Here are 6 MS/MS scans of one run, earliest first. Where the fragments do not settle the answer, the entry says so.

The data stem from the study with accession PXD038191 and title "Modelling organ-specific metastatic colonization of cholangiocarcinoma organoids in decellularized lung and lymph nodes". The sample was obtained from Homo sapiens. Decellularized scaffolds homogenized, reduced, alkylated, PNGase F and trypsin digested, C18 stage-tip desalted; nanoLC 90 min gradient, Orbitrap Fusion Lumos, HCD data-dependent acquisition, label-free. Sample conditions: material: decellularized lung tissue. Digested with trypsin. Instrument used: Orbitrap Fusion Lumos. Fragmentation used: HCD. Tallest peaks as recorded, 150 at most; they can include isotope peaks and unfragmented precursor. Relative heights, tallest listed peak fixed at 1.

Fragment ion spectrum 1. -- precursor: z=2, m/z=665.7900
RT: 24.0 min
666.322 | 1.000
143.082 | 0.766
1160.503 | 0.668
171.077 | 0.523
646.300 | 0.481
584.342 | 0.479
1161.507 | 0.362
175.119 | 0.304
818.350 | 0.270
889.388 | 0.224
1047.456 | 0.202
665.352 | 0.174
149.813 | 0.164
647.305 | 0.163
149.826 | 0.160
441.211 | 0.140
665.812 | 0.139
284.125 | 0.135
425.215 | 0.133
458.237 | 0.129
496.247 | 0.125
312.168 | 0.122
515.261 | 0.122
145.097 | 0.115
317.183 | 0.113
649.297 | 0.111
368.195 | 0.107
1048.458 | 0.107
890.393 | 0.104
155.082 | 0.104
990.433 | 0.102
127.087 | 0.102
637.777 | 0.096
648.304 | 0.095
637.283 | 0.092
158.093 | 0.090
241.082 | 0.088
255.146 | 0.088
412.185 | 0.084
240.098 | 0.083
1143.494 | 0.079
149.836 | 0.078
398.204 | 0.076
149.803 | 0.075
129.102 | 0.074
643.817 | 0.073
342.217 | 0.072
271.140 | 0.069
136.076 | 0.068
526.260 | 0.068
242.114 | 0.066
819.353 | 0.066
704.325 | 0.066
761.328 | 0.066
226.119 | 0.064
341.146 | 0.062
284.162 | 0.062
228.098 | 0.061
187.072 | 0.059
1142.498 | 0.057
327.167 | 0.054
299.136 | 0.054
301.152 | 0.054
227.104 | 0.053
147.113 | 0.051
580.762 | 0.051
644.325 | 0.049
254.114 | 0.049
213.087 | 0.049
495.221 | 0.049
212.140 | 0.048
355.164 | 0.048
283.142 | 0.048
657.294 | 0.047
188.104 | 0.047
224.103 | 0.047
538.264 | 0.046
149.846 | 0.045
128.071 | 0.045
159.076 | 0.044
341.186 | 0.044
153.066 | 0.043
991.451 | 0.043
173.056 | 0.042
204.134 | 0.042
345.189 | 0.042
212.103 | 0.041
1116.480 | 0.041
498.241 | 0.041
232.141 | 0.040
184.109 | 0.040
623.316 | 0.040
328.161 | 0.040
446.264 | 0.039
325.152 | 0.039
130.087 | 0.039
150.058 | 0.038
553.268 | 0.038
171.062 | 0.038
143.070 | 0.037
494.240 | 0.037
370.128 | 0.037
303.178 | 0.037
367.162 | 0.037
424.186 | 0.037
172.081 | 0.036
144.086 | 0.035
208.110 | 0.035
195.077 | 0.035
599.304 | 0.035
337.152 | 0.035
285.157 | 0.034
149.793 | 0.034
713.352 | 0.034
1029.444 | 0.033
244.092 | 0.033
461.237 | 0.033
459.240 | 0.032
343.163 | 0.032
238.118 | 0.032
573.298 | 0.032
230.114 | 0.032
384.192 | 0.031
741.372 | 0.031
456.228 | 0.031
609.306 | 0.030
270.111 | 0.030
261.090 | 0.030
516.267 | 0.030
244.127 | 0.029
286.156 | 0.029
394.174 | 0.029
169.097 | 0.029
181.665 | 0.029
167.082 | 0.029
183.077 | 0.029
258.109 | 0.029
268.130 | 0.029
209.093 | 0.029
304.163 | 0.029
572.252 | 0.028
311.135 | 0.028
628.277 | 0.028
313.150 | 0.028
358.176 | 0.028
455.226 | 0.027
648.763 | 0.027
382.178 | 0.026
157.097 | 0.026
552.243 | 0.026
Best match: GP[Oxidation]P[Oxidation]GTAGDMGP[Oxidation]P[Oxidation]GR (0.75); something else (0.25)
Explained peaks:
143.082 → a2
1160.503 → y12
171.077 → b2
646.300 → y6
1161.507 → y12+i
175.119 → y1
818.350 → y8
889.388 → y9
1047.456 → y11
647.305 → y6+i
441.211 → y4-NH3
284.125 → b3
458.237 → y4
515.261 → y5
1048.458 → y11+i
890.393 → y9+i
990.433 → y10
648.304 → y6+2i
637.283 → y13^2
158.093 → y1-NH3
1143.494 → y12-H2O+i
819.353 → y8+i
761.328 → y7
341.146 → b4
1142.498 → y12-H2O
227.104 → int P[Oxidation]P[Oxidation]
495.221 → b6-H2O
159.076 → int GT
153.066 → b2-H2O
173.056 → int GD
345.189 → y3
212.103 → int GTA-H2O
232.141 → y2
328.161 → y3-NH3
424.186 → b5-H2O
172.081 → b2+i
144.086 → a2+i
1029.444 → y11-H2O
244.092 → int AGD
459.240 → y4+i
343.163 → int P[Oxidation]GTA
230.114 → int GTA
516.267 → y5+i
628.277 → y13-H2O^2
313.150 → a4
552.243 → b7-H2O

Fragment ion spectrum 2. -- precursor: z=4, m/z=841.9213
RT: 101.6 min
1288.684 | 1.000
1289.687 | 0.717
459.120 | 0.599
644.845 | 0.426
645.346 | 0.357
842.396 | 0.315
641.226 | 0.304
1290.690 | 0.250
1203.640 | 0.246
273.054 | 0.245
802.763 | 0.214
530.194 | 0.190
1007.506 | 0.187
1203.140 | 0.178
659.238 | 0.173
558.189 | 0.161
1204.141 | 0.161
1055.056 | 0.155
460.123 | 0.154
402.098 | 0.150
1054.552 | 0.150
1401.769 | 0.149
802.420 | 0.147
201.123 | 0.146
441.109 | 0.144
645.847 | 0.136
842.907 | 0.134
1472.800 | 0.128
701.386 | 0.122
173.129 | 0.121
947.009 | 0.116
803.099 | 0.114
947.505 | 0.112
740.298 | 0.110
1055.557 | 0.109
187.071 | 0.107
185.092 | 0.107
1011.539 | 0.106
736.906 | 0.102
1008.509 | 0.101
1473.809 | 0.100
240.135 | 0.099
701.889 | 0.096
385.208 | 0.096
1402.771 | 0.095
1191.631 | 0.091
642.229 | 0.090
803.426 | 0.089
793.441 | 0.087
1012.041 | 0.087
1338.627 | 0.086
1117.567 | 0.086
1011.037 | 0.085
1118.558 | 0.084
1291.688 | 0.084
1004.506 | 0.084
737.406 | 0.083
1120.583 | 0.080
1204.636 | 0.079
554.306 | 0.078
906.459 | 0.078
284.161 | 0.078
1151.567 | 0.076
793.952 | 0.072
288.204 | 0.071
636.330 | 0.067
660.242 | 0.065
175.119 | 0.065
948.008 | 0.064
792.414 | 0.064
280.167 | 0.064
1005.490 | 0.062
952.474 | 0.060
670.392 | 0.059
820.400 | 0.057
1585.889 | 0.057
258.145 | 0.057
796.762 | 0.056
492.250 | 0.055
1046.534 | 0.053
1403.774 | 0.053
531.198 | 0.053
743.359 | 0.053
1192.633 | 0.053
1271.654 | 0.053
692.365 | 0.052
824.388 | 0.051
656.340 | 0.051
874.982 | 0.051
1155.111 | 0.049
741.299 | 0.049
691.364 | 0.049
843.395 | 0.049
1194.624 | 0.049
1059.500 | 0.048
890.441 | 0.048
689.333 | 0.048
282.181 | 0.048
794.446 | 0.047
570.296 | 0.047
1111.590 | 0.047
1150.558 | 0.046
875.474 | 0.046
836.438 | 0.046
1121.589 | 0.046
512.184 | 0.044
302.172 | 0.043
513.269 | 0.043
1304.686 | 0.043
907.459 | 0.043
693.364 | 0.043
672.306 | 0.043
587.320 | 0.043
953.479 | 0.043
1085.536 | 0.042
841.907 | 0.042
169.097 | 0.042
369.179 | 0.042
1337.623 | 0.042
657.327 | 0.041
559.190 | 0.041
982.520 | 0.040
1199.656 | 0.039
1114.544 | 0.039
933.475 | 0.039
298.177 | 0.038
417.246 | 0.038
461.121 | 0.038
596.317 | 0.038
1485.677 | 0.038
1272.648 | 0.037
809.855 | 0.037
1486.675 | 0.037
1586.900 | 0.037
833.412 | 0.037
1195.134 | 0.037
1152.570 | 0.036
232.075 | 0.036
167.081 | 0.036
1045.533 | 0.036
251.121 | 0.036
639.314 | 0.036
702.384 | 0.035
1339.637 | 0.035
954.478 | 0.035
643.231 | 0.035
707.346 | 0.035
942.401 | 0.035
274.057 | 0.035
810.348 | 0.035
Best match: C[Pyro-carbamidomethyl]EEGVTVTTPSLSGAGSYLALPALTNTHHELR (0.75); something else (0.25)
Explained peaks:
1288.684 → y11
1289.687 → y11+i
459.120 → b4
644.845 → y11^2
645.346 → y11^2+i
641.226 → b6-H2O
1290.690 → y11+2i
1203.640 → y23^2+i
273.054 → b2
530.194 → a5
1007.506 → y8
1203.140 → y23^2
659.238 → b6
558.189 → b5
1204.141 → y23^2+2i
1055.056 → y20^2+i
460.123 → b4+i
402.098 → b3
1054.552 → y20^2
1401.769 → y12
802.420 → y23^3
201.123 → int VT
441.109 → b4-H2O
645.847 → y11^2+2i
1472.800 → y13
701.386 → y12^2
173.129 → int VT-CO
947.009 → y17^2
947.505 → y17^2+i
740.298 → b7-H2O
1055.557 → y20^2+2i
187.071 → int EG
185.092 → int PS
1011.539 → y19^2+i
736.906 → y13^2
1008.509 → y8+i
1473.809 → y13+i
240.135 → int GVT-H2O
701.889 → y12^2+i
385.208 → int PSLS
1402.771 → y12+i
1191.631 → y10
642.229 → b6-H2O+i
793.441 → y14^2
1012.041 → y19^2+2i
1011.037 → y19^2
1291.688 → y11+3i
737.406 → y13^2+i
1120.583 → y9
1204.636 → y23^2+3i
554.306 → y4
906.459 → y7
284.161 → int TVT-H2O
288.204 → y2
636.330 → y11-NH3^2
660.242 → b6+i
175.119 → y1
948.008 → y17^2+2i
792.414 → y6
280.167 → int PSL-H2O
1585.889 → y14
258.145 → int GVT
1403.774 → y12+2i
531.198 → a5+i
1192.633 → y10+i
1271.654 → y11-NH3
874.982 → y15^2
741.299 → b7-H2O+i
691.364 → y5
1194.624 → y23-NH3^2
282.181 → int ALP
1121.589 → y9+i
302.172 → int TVT
513.269 → int PSLSGA
907.459 → y7+i
587.320 → y10-H2O^2
169.097 → int PA
559.190 → b5+i
982.520 → y18^2
298.177 → int PSL
417.246 → y3
596.317 → y10^2
1272.648 → y11-NH3+i
1586.900 → y14+i
1195.134 → y23-NH3^2+i
167.081 → int PS-H2O
1045.533 → y20-H2O^2
702.384 → y12^2+2i
643.231 → b6-H2O+2i
942.401 → b9-H2O
274.057 → b2+i

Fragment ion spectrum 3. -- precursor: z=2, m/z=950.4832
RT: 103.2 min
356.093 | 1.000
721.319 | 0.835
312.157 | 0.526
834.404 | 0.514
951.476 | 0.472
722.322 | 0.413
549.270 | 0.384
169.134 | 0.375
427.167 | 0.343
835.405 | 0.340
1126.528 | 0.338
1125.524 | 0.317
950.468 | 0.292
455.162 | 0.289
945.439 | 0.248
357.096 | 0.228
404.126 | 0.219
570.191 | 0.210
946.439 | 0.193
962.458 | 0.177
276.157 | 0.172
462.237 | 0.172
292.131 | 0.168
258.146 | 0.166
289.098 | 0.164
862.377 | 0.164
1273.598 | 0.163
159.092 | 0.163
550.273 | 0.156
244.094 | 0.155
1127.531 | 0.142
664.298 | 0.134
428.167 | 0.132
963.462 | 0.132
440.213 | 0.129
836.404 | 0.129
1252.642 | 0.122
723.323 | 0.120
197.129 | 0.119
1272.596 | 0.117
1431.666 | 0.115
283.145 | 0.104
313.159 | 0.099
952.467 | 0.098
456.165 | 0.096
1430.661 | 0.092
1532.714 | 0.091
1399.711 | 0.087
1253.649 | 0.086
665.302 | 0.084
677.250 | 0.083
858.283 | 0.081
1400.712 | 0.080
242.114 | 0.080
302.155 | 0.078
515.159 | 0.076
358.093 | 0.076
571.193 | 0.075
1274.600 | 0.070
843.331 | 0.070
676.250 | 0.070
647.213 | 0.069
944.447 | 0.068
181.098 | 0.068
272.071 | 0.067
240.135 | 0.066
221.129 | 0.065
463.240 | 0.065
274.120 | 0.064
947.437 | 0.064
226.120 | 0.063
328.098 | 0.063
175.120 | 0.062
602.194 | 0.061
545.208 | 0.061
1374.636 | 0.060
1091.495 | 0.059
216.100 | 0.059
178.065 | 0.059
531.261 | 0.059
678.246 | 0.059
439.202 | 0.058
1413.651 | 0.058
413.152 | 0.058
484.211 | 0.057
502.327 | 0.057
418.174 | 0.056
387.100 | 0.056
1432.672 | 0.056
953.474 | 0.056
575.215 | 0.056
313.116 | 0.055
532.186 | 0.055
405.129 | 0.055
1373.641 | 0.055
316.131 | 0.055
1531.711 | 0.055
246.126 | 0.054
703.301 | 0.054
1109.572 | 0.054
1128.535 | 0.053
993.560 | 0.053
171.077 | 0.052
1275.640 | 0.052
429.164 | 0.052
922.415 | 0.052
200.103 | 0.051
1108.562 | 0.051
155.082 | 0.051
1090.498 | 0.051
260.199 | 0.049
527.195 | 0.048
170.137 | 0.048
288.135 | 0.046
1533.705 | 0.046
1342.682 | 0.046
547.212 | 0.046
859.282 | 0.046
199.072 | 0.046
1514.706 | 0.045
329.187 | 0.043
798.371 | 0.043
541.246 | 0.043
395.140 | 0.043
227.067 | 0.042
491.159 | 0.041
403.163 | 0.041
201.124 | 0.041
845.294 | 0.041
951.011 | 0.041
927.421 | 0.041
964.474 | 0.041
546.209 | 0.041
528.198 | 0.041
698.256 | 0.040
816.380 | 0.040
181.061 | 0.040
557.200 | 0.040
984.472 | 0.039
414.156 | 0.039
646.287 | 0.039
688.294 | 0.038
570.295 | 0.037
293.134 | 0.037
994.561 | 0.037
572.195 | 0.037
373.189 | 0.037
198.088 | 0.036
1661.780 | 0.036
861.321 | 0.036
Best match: IGMAQFGSN[Deamidated]YQSIIELK (0.60); something else (0.40)
Explained peaks:
1252.642 → y11
1399.711 → y12
1253.649 → y11+i
1400.712 → y12+i
302.155 → b3
502.327 → y4
993.560 → y8
260.199 → y2
994.561 → y8+i
373.189 → b4

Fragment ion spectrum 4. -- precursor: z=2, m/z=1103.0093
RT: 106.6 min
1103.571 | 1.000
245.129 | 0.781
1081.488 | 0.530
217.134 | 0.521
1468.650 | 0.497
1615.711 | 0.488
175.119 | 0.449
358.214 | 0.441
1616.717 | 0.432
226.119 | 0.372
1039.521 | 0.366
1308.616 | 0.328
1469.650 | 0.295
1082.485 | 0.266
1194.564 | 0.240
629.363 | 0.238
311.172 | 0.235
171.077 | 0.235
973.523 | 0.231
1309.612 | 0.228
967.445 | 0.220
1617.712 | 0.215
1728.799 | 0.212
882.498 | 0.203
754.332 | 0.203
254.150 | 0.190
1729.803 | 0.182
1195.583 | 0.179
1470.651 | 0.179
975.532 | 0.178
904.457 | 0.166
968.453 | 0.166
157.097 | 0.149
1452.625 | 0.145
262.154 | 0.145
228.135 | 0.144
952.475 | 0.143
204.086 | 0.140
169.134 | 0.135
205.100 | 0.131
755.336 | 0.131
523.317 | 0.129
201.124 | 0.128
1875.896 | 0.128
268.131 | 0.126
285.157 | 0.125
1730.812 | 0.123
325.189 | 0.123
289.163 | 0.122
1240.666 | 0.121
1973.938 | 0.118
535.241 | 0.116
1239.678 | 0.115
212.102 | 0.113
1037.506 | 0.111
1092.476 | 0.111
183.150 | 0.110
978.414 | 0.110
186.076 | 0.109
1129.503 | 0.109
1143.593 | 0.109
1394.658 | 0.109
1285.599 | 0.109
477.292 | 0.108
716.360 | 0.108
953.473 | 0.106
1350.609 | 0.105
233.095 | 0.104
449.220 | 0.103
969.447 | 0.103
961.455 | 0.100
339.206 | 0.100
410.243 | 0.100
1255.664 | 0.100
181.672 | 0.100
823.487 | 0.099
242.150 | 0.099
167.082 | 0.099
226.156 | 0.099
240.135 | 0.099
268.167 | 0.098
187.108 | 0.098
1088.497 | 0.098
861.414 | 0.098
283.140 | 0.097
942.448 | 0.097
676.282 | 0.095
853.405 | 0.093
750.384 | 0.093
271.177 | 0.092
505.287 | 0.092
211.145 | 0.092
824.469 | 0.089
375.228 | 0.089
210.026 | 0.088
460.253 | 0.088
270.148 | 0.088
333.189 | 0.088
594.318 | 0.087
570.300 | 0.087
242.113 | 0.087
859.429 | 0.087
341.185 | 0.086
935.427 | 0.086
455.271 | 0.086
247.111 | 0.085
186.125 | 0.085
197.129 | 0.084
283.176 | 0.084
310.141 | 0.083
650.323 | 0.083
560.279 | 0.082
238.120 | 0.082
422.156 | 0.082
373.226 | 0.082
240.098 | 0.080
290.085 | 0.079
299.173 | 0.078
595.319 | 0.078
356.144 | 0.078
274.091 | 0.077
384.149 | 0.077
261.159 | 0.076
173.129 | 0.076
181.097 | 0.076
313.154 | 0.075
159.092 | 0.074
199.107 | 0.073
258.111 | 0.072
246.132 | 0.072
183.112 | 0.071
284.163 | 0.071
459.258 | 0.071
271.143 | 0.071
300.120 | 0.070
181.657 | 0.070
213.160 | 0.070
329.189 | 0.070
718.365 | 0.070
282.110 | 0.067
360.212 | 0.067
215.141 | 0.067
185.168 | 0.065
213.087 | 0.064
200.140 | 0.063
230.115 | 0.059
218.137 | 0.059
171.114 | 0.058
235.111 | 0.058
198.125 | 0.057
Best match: TMPFLFC[Carbamidomethyl]NINNVC[Carbamidomethyl]NFASR (0.99)
Theoretical neutral mass: 2203.9965 Da; Intensity explained: 34%; Bond coverage: 13 of 17; Taxon: Homo sapiens; Peptide ends: one end was not made by the enzyme
Explained peaks:
245.129 → y2-NH3
1081.488 → y9
1468.650 → y12
1615.711 → y13
175.119 → y1
358.214 → int PFL
1616.717 → y13+i
1308.616 → y11
1469.650 → y12+i
1082.485 → y9+i
1194.564 → y10
1309.612 → y11+i
967.445 → y8
1617.712 → y13+2i
1728.799 → y14
754.332 → y6
1729.803 → y14+i
1470.651 → y12+2i
968.453 → y8+i
262.154 → y2
205.100 → a2
755.336 → y6+i
1730.812 → y14+2i
233.095 → b2
853.405 → y7
333.189 → y3
246.132 → y2-NH3+i

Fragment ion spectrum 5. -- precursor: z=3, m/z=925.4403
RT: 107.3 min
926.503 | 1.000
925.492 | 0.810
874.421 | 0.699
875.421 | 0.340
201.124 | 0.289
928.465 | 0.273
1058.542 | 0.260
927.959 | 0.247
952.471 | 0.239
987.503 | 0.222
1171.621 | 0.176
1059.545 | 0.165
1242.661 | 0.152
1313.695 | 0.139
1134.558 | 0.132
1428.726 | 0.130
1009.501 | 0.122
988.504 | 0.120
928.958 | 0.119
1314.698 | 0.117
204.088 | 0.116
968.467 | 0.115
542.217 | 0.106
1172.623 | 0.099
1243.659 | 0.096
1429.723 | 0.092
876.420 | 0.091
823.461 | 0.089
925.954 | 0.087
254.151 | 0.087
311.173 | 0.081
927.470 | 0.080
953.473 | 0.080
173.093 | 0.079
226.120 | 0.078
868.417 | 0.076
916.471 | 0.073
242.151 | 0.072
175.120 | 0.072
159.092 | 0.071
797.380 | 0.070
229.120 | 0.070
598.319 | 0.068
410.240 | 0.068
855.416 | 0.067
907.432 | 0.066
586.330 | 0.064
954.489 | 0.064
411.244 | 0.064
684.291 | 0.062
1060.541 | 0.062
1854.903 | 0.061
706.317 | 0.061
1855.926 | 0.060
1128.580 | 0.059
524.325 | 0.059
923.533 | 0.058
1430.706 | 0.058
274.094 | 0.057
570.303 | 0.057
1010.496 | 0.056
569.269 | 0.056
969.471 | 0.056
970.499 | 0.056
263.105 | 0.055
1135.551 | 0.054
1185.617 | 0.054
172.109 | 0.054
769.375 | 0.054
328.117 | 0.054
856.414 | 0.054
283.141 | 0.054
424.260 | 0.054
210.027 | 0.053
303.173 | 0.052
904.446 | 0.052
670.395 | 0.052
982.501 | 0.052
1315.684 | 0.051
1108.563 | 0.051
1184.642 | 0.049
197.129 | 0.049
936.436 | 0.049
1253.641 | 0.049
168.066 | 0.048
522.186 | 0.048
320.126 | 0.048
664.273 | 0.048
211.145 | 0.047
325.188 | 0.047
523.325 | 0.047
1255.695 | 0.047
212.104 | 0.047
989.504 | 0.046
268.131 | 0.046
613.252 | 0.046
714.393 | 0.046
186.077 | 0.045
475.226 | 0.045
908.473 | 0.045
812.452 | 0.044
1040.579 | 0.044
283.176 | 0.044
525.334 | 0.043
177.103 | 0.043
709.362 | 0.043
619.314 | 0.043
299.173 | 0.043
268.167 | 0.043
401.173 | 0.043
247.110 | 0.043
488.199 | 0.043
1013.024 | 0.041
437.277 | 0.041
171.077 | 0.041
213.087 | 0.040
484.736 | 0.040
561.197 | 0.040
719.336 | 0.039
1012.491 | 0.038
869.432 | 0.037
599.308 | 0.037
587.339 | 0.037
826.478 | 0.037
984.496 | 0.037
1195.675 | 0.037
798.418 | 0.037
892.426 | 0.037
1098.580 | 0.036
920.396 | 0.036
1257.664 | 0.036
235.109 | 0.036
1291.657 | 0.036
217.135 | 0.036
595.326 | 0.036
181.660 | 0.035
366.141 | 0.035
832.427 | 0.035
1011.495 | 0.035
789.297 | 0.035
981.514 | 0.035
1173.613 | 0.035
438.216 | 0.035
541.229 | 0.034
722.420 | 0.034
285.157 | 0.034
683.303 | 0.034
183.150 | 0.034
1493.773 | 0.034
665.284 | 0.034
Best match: N[Deamidated]ISDGFDGIPDN[Deamidated]VDAALALPAHSYSGR (0.95)
Theoretical neutral mass: 2773.2831 Da; Intensity explained: 36%; Bond coverage: 13 of 26; Taxon: Homo sapiens
Explained peaks:
874.421 → y8
875.421 → y8+i
201.124 → a2
928.465 → y18^2+i
1058.542 → y10
927.959 → y18^2
987.503 → y9
1171.621 → y11
1059.545 → y10+i
1242.661 → y12
1313.695 → y13
1428.726 → y14
988.504 → y9+i
928.958 → y18^2+2i
1314.698 → y13+i
1172.623 → y11+i
1243.659 → y12+i
1429.723 → y14+i
876.420 → y8+2i
175.120 → y1
229.120 → b2
1060.541 → y10+2i
1854.903 → y18
569.269 → y5
328.117 → int PDN[Deamidated]
320.126 → int DGF
989.504 → y9+2i
613.252 → int PDN[Deamidated]VDA
268.167 → int GIP
488.199 → b5
984.496 → y19^2
920.396 → b9
789.297 → b8-H2O

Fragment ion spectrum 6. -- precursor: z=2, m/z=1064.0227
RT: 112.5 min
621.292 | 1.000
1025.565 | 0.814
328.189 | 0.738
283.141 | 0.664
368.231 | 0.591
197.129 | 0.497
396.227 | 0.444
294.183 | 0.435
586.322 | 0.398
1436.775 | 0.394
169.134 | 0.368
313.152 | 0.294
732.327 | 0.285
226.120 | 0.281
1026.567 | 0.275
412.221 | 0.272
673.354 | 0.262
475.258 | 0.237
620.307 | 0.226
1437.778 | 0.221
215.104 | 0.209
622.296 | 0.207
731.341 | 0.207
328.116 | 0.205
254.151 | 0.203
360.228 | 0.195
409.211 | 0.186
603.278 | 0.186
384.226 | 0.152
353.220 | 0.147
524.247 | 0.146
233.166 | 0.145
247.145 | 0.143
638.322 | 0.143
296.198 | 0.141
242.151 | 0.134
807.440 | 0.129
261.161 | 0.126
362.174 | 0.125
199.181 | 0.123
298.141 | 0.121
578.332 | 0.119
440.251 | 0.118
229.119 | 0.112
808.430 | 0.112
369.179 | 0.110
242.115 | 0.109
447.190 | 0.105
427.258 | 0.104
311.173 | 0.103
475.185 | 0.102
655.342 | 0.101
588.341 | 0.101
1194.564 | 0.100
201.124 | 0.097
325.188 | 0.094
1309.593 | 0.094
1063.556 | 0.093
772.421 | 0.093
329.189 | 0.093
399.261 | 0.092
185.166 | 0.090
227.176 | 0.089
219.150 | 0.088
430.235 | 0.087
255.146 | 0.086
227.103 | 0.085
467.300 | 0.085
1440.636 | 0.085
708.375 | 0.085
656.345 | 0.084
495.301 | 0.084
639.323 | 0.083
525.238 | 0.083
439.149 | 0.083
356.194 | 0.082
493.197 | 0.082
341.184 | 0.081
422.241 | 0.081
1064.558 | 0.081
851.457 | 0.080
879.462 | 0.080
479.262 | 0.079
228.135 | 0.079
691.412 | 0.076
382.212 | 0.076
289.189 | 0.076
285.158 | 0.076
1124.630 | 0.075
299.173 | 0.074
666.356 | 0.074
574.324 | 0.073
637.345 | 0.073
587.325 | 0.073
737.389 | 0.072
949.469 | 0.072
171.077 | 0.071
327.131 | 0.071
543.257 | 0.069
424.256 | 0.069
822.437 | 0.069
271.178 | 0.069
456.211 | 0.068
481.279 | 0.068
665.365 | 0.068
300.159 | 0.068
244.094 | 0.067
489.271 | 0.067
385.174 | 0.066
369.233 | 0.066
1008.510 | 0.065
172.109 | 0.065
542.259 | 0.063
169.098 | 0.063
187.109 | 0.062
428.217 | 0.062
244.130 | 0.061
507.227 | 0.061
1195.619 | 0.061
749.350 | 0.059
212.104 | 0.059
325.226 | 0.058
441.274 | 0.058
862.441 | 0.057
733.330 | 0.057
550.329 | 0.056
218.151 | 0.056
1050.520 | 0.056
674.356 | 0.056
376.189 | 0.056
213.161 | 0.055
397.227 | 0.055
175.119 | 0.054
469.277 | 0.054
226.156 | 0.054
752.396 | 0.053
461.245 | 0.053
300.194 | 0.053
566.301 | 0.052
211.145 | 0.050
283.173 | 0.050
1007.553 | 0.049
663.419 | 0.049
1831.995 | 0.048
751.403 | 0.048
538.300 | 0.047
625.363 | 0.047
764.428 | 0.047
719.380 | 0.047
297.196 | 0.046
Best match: VDLVFLMDGSTSIQPN[Deamidated]DFK (0.98)
Theoretical neutral mass: 2126.0242 Da; Intensity explained: 27%; Bond coverage: 14 of 18; Taxon: Homo sapiens
Explained peaks:
621.292 → y5
328.189 → b3
294.183 → y2
732.327 → y6-NH3
475.258 → int DLVF
215.104 → b2
622.296 → y5+i
731.341 → y6-H2O
328.116 → int PN[Deamidated]D
360.228 → int LVF
409.211 → y3
603.278 → y5-H2O
427.258 → b4
475.185 → int PN[Deamidated]DF
1194.564 → y11
1309.593 → y12
329.189 → b3+i
399.261 → a4
430.235 → int TSIQ
1440.636 → y13
574.324 → b5
949.469 → y8
187.109 → a2
507.227 → int FLMD
749.350 → y6
862.441 → y7
733.330 → y6-NH3+i
1050.520 → y9
300.194 → a3